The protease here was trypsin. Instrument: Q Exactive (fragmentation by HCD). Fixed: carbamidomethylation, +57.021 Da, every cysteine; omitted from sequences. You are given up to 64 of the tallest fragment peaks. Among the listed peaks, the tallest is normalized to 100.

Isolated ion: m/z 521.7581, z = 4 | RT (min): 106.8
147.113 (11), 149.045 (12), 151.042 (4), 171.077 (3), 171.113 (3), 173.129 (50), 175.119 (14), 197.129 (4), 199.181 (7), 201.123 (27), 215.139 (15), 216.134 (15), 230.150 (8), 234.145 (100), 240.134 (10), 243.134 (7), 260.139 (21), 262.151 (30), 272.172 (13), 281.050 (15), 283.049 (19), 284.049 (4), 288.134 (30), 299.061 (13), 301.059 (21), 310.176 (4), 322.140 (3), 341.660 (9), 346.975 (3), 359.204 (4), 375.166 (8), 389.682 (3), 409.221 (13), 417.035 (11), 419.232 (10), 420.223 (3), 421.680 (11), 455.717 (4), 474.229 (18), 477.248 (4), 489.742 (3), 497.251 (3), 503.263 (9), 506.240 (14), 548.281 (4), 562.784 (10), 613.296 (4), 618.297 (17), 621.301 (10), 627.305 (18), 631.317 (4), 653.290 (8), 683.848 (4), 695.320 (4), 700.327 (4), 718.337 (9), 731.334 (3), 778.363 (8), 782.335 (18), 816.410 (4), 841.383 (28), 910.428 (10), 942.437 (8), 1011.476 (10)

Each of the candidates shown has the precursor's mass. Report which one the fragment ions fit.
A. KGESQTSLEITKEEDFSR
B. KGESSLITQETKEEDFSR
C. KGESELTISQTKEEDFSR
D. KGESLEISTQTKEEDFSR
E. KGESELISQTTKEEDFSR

Result: A, KGESQTSLEITKEEDFSR. How many b and y ions match? 13 for A, 9 for B, 9 for C, 9 for D and 9 for E.

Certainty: very strong
What each peak is: 175.119 (y1), 262.151 (y2), 409.221 (y3), 455.717 (y7^2+), 506.240 (y8^2+), 562.784 (y9^2+), 613.296 (b6-H2O), 618.297 (y10-H2O^2+), 627.305 (y10^2+), 653.290 (y5), 683.848 (y11^2+), 700.327 (b7-H2O), 718.337 (b7), 782.335 (y6), 910.428 (y7), 1011.476 (y8)